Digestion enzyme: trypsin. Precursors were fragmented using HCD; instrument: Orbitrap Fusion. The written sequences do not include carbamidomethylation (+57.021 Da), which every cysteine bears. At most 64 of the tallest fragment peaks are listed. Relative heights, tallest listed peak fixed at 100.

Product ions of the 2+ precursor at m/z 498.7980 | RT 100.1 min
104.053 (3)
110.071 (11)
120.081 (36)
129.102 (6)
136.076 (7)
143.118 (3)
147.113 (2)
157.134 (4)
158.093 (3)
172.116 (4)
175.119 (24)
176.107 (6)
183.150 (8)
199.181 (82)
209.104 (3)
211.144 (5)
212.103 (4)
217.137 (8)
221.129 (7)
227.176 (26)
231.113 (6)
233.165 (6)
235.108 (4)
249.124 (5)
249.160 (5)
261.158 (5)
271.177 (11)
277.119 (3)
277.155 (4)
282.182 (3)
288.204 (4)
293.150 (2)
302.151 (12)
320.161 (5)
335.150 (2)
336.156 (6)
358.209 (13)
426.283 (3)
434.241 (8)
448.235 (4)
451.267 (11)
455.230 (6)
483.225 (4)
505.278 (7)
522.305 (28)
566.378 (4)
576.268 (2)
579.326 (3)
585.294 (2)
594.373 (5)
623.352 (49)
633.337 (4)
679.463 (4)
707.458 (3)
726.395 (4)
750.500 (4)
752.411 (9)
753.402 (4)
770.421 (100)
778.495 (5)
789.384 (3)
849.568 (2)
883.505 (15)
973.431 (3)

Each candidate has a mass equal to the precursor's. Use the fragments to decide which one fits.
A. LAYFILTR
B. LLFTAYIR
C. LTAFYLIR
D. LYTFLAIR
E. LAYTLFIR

Answer: B, LLFTAYIR. Number of matched b and y ions: 2 for A, 8 for B, 3 for C, 4 for D and 3 for E.

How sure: confident
Ions assigned: 120.081 (Imm-F); 136.076 (Imm-Y); 158.093 (y1-17); 175.119 (y1); 199.181 (a2); 221.129 (int. FT-28); 227.176 (b2); 231.113 (int. FT-18); 233.165 (int. LF-28); 235.108 (int. AY); 249.124 (int. FT); 249.160 (int. YI-28); 261.158 (int. LF); 271.177 (y2-17); 277.155 (int. YI); 288.204 (y2); 302.151 (int. FTA-18); 320.161 (int. FTA); 336.156 (int. TAY); 434.241 (y3-17); 451.267 (y3); 483.225 (int. FTAY); 505.278 (y4-17); 522.305 (y4); 623.352 (y5); 752.411 (y6-18); 770.421 (y6); 883.505 (y7)